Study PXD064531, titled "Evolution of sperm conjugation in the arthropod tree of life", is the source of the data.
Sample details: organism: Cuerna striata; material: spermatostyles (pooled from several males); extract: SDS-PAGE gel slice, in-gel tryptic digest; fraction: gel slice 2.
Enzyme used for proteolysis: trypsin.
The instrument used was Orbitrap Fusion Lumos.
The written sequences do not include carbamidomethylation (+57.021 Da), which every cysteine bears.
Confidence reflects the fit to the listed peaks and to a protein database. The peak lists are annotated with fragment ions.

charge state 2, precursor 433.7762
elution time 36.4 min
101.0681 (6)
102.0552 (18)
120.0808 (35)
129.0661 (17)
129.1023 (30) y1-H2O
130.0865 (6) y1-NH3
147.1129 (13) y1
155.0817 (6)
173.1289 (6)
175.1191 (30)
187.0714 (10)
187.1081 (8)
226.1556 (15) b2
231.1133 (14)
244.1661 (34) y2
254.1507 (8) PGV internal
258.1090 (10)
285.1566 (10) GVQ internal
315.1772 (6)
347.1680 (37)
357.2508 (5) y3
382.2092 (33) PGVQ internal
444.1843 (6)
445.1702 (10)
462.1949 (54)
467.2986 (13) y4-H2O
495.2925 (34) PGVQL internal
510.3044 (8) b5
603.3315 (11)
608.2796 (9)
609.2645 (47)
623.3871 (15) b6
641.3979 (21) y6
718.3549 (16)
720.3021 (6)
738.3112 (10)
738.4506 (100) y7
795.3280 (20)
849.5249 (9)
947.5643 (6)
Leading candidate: KPGVQLPK
How sure: 99%
Also possible: none found
Monoisotopic mass: 865.5385 Da
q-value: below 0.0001
Source protein: Phosphoenolpyruvate carboxykinase [GTP] (g.30617, A0A1B6EVH1)
Protein positions: 401-408
Observed mass: 865.538 Da